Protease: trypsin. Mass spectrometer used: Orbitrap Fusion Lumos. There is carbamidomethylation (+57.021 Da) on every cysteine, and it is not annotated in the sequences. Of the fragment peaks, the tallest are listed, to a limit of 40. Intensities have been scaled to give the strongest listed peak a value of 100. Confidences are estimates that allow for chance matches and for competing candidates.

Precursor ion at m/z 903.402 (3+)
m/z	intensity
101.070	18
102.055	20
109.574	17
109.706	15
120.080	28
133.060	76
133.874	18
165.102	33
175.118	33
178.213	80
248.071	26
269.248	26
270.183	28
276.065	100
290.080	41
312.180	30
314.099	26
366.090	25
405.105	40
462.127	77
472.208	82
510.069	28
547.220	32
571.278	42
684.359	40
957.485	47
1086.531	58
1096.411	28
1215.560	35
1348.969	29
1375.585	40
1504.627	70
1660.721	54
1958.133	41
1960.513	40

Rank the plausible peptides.
DCEGIVVFQGVECEECLLVCHR
Match confidence: near certain, 99%

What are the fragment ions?
b2 276.07, y3 472.21, b4 462.13, y11 1504.63, y8 1086.53, y13 1660.72, y7 957.49, y4 571.28, internal CE 290.08, b3 405.11, y5 684.36, y10 1375.59, y9 1215.56, y1 175.12, y2 312.18, internal GIV 270.18, imm F 120.08, a2 248.07, imm E 102.06, imm Q 101.07

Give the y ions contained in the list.
y1, y2, y3, y4, y5, y7, y8, y9, y10, y11 and y13.

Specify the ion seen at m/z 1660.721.
m/z 1660.721 is due to y13, that is, the last 13 residues (GVECEECLLVCHR), charge 1+.

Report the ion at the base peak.
That peak, m/z 276.065, is b2: the first 2 residues (DC), charge 1+.

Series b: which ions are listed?
b2, b3 and b4.